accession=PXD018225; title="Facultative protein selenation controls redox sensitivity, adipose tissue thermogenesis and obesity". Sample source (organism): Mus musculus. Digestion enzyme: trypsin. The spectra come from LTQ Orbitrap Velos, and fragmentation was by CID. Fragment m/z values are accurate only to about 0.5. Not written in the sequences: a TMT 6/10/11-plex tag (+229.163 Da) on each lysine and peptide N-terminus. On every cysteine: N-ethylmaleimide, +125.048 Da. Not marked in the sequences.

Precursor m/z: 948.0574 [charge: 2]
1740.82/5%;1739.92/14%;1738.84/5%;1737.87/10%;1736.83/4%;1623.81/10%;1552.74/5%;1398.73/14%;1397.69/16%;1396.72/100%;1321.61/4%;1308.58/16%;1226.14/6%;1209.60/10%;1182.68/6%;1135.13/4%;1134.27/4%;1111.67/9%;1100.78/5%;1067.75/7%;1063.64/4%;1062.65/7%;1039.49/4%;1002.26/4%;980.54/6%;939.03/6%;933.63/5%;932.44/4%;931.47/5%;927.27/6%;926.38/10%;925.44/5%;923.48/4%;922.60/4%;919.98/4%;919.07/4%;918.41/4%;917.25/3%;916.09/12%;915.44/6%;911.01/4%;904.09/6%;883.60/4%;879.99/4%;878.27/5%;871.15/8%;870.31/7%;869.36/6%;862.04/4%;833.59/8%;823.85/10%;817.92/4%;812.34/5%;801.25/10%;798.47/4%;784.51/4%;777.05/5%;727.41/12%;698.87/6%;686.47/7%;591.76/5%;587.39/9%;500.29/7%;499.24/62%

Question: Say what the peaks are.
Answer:
499.24	y5
784.51	y8 +AVD
915.44	y9 +M
1062.65	y10 +F
1209.60	y11 +F
1308.58	y12 +V
587.39	b1 +K
686.47	b2 +V
833.59	b3 +F
980.54	b4 +F
1111.67	b5 +M
1182.68	b6 +A
1396.72	b8 +VD
727.41	b9^2 +G
1552.74	b10 +V
1623.81	b11 +A
939.03	precursor-H2O^2
500.29	y5 isotope
1063.64	y10 isotope
1397.69	b8 isotope

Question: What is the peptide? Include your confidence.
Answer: KVFFMAVDGVAPR (confidence 99%)

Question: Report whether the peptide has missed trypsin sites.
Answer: Missed cleavage count: 1; located after K1.

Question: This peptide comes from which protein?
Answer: 5'-3' exoribonuclease 1 (Xrn1, P97789), residues 79 to 91.

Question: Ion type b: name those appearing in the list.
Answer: b1, b2, b3, b4, b5, b6, b8, b9, b10 and b11.

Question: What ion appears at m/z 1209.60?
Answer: The ion observed at m/z 1209.60 is y11. It represents the last 11 residues (FFMAVDGVAPR), charge 1+.